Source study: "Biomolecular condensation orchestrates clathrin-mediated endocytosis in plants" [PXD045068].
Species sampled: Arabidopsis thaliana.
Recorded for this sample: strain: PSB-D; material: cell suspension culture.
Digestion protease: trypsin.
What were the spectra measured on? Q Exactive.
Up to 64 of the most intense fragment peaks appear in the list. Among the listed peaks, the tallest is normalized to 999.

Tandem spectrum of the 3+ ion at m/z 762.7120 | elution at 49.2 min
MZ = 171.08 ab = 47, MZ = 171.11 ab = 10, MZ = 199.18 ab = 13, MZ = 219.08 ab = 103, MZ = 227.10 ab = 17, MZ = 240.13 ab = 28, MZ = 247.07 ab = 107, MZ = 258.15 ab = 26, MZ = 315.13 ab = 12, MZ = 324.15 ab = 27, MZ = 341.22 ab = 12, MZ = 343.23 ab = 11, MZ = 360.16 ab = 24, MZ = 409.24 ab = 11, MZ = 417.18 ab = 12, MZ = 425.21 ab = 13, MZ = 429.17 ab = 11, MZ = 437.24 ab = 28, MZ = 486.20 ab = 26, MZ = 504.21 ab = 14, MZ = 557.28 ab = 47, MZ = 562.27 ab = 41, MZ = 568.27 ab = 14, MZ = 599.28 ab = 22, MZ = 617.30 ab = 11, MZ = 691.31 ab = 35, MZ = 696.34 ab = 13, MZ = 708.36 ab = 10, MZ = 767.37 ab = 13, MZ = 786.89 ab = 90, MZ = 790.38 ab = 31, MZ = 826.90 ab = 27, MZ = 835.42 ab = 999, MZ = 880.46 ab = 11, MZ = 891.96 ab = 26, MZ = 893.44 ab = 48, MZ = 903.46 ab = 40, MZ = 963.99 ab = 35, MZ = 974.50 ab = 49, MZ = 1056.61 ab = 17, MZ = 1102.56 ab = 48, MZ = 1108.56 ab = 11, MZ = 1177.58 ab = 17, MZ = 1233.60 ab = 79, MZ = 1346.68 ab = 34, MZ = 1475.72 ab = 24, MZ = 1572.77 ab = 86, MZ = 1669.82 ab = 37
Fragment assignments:
425.21 y3
562.27 y4
691.31 y5
790.38 y6
903.46 y7
974.50 y8
1102.56 y9
1233.60 y10
1346.68 y11
1475.72 y12
1572.77 y13
786.89 y13++
1669.82 y14
835.42 y14++
891.96 y15++
963.99 y17++
247.07 b2
360.16 b3
417.18 b4
504.21 b5
617.30 b6
826.90 y14-NH3++
486.20 b5-H2O
599.28 b6-H2O
696.34 b7-H2O
219.08 a2
171.11 int. LG
227.10 int. PE
324.15 int. PPE
437.24 int. LPPE
568.27 int. PPEIM
First choice: DMLGSLPPEIMQALVEHYSR
Reliability: very strong
Chemical formula: C100H160N26O31S2
Observed mass: 2285.114 Da
Residues whose order the peaks leave open: D1-M2, Y18-R20